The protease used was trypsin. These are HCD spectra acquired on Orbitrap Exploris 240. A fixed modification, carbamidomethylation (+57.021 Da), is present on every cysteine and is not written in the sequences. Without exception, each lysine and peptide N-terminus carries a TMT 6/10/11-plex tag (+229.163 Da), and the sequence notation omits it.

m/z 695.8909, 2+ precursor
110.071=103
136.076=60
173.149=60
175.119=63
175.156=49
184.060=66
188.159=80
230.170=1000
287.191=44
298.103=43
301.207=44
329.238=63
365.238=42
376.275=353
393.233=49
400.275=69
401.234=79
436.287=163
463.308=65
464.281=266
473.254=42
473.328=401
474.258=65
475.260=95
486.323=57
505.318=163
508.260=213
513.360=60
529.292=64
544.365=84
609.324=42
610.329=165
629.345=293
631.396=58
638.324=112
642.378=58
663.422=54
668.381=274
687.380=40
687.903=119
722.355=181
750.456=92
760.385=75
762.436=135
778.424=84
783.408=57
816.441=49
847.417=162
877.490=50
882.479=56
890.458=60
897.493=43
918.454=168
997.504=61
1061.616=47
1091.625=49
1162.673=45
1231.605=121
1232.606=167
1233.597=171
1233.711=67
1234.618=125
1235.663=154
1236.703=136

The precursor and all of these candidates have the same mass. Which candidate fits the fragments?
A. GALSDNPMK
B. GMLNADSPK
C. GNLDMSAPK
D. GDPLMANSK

C, which is GNLDMSAPK.

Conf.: confident
Identified fragments: 230.170 is whole tag; 287.191 is b1; 376.275 is y1; 401.234 is b2; 473.328 is y2; 486.323 is a3; 544.365 is y3; 629.345 is b4; 631.396 is y4; 687.380 is p-17(2+); 760.385 is b5; 762.436 is y5; 847.417 is b6; 890.458 is a7; 918.454 is b7; 997.504 is b8-18
Likely also present: ANNLSSLSK, 2+, precursor 696.42. Ions: 463.308 is y2; 529.292 is b3; 642.378 is b4; 663.422 is y4; 750.456 is y5; 816.441 is b6; 1091.625 is y8